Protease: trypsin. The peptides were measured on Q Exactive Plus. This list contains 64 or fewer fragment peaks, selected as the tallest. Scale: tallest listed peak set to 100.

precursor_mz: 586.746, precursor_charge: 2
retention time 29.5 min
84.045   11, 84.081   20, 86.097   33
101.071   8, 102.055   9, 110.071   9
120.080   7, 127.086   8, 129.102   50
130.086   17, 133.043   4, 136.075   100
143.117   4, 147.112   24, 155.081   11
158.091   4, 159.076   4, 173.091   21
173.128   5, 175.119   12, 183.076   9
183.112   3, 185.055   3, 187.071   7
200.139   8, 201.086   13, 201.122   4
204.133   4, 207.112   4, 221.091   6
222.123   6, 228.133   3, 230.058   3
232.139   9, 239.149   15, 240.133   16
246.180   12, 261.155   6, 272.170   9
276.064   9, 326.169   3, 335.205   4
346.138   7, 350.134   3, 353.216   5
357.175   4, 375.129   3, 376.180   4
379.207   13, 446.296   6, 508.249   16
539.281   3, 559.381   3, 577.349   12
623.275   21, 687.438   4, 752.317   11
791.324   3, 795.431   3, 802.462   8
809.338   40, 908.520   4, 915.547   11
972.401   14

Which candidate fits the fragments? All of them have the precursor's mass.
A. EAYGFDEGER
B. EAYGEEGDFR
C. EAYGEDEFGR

C: EAYGEDEFGR. Matching the b and y ions to the spectrum gives 5 for A, 6 for B and 9 for C.

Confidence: 0.99
Peaks accounted for: 136.075 -> Y immonium; 809.338 -> y7; 623.275 -> y5; 173.091 -> a2; 508.249 -> y4; 972.401 -> y8; 379.207 -> y3; 201.086 -> b2; 175.119 -> y1; 84.045 -> E-H2O immonium; 752.317 -> y6; 102.055 -> a1; 232.139 -> y2; 183.076 -> b2-H2O; 120.080 -> F immonium; 187.071 -> internal-GE; 346.138 -> b3-H2O; 221.091 -> internal-YG; 159.076 -> internal-GE-CO; 158.091 -> y1-NH3; 791.324 -> y7-H2O; 350.134 -> internal-YGE
Another precursor seems to contribute: QKLDQLSIVK (2+, m/z 586.36): 147.112 -> y1; 246.180 -> y2; 446.296 -> y4; 559.381 -> y5; 687.438 -> y6; 802.462 -> y7; 915.547 -> y8